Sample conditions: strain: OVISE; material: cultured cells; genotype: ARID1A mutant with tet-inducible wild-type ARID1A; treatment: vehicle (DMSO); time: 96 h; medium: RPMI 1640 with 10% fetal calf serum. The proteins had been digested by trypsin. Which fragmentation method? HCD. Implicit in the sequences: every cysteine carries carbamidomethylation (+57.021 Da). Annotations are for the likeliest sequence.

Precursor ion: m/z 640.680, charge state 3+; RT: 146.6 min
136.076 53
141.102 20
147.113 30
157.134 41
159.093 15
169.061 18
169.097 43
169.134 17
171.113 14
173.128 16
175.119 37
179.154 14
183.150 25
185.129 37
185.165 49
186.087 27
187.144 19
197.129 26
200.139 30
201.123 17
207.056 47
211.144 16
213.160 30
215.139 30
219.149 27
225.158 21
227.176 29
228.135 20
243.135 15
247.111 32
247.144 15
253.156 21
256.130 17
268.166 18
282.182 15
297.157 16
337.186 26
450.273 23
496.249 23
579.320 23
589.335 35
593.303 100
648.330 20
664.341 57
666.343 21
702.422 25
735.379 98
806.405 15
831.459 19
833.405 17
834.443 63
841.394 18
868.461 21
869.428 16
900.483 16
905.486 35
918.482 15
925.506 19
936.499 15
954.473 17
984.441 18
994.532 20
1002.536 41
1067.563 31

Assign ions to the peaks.
175.119 -> y1 +R, 496.249 -> y4 +AYS, 593.303 -> y5 +P, 297.157 -> y5^2, 664.341 -> y6 +A, 735.379 -> y7 +A, 834.443 -> y8 +V, 905.486 -> y9 +A, 1002.536 -> y10 +P, 666.343 -> y13^2 +IES, 253.156 -> b2 +[Acetyl]-PL, 589.335 -> b6, 702.422 -> b7 +I, 831.459 -> b8 +E, 918.482 -> b9 +S, 900.483 -> b9-18, 225.158 -> a2, 256.130 -> SPA internal, 268.166 -> PAV internal, 337.186 -> PPAA internal, 450.273 -> PPAAI internal, 136.076 -> Imm-Y

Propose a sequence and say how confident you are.
[Acetyl]-PLPPAAIESPAVAAPAYSR
Match probability: 0.99

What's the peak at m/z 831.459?
The signal at m/z 831.459 is annotated b8: the first 8 residues (PLPPAAIE), charge 1+.

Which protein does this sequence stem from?
Heat shock protein beta-1 (HSPB1, P04792), residues 57 to 75.

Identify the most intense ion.
m/z 593.303 represents y5, namely the last 5 residues (PAYSR), charge 1+.